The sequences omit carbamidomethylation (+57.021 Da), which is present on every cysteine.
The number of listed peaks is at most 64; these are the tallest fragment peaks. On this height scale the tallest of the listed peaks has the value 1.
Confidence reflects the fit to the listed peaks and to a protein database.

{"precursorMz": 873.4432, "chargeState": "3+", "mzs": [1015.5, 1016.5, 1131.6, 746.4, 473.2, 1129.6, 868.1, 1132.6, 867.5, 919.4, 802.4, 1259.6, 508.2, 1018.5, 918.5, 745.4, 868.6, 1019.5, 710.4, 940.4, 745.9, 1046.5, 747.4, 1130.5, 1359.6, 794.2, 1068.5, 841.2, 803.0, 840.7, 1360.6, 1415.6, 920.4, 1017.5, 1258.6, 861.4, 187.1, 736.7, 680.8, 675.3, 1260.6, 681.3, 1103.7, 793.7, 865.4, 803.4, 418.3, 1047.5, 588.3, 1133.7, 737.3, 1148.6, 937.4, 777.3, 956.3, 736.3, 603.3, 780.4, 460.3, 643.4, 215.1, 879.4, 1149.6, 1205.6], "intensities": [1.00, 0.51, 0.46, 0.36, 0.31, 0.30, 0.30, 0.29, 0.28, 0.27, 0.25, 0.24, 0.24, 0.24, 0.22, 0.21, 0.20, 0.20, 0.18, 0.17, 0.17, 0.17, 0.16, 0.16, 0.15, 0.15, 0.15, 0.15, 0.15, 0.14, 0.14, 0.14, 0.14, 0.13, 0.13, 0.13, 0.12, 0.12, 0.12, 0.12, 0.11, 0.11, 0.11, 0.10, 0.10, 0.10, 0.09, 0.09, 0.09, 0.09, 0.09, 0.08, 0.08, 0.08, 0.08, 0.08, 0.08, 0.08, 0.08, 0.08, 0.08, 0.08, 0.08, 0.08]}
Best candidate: TLQQRYEVLKTENPGDASDLQGR (99%)
Formula: C110H180N34O40
Monoisotopic mass: 2617.3096 Da
Mass error: -0.7 ppm
Bonds covered: 13 of 22
From protein: Periplakin (PPL, O60437)
Position in protein: 483-505
Protein's organism: Homo sapiens
Precursor neutral mass: 2617.308 Da
Residues the ladder does not order: T1-E7, L20-R23
Labelled peaks: y10 = 1015.5; y10 13C = 1016.5; b9 = 1131.6; y7 = 746.4; y4 = 473.2; y11 = 1129.6; b9 13C = 1132.6; precursor-H2O^3 = 867.5; b7 = 919.4; b13^2 or y21^3 = 802.4; b10 = 1259.6; y10^2 = 508.2; b8 = 1018.5; y9 = 918.5; b12^2 = 745.4; y7 13C = 747.4; y11 13C = 1130.5; y13 = 1359.6; b7 13C = 920.4; y12 = 1258.6; y8 = 861.4; a2 = 187.1; y6 = 675.3; b10 13C = 1260.6; b11^2 = 681.3; y5 = 588.3; b16^2 = 937.4; b15^2 = 879.4

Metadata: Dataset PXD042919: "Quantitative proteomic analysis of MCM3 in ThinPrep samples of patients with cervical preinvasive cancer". The biological source of the sample is Homo sapiens. Experimental condition: material: cervical cytology cells (ThinPrep liquid-based sample); method: Orbitrap Fusion Lumos, DDA. The protease here was trypsin. Fragment m/z values are accurate only to about 0.5.